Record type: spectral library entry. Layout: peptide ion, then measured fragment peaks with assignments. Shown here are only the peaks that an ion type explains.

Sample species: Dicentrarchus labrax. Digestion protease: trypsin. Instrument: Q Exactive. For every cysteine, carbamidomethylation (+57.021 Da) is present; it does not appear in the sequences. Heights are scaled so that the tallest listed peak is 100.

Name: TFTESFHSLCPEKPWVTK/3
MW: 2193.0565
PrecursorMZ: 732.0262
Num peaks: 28
159.09 12 W immonium
173.13 5 int(SL-28)
199.11 4 int(PE-28)
201.12 8 int(SL)
221.13 100 a2
225.10 7 int(HS)
227.10 3 int(PE)
230.15 4 y2-18
231.10 6 int(TE)
248.16 9 y2
249.12 19 b2
256.14 5 int(PW-28)
284.14 11 int(PW)
285.13 3 int(FH)
347.23 3 y3
355.20 3 int(PEK)
372.17 3 int(SFH)
383.21 9 int(PWV)
492.78 4 y8^2
630.36 23 y5
737.40 9 int(PEKPWV)
741.38 6 y12^2
758.46 6 y6
887.50 4 y7
973.48 14 y16^2
984.55 20 y8
1144.59 6 y9
1344.70 10 y11
Match confidence: confident, 99%